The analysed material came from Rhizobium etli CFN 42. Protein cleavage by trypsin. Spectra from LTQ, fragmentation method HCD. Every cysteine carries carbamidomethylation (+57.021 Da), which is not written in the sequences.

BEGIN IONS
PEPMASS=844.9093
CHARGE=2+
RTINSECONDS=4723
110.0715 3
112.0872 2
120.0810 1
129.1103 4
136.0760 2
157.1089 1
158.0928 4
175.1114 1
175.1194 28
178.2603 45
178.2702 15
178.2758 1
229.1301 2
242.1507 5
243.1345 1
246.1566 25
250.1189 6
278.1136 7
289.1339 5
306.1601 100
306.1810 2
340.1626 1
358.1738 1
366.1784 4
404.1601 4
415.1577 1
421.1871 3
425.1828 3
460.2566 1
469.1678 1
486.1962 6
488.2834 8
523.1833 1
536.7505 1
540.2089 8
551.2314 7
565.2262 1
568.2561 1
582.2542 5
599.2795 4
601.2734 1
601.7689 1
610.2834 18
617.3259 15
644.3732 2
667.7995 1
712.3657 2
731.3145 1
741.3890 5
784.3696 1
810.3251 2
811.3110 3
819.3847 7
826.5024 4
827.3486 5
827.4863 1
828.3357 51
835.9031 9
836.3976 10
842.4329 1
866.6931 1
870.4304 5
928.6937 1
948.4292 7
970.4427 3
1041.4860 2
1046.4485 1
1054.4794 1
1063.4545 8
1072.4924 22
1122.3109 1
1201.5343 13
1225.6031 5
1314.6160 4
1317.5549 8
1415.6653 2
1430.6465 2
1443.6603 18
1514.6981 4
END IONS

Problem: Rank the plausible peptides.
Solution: AGLIDRDESDELEAR (99%)

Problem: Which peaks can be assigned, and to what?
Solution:
175.1194 → y1+
246.1566 → y2+
488.2834 → y4+
617.3259 → y5+
819.3847 → y7+
948.4292 → y8+
1063.4545 → y9+
610.2834 → y10++
667.7995 → y11++
242.1507 → b3+
741.3890 → b7+
870.4304 → b8+
1072.4924 → b10+
536.7505 → b10++
1201.5343 → b11+
601.2734 → b11++
1314.6160 → b12+
1443.6603 → b13+
1514.6981 → b14+
157.1089 → y1-H2O+
158.0928 → y1-NH3+
229.1301 → y2-NH3+
358.1738 → y3-NH3+
601.7689 → y10-NH3++
1317.5549 → y11-NH3+
1430.6465 → y12-NH3+
1054.4794 → b10-H2O+
842.4329 → a8+
1415.6653 → a13+
835.9031 → precursor-H2O++
836.3976 → precursor-NH3++
243.1345 → int(EL)
112.0872 → R-NH3 immonium

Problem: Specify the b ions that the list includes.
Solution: b3, b7, b8, b10, b11, b12, b13 and b14.

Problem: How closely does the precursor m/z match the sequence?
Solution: That is an error of +1.6 ppm, since the calculated m/z is 844.9079.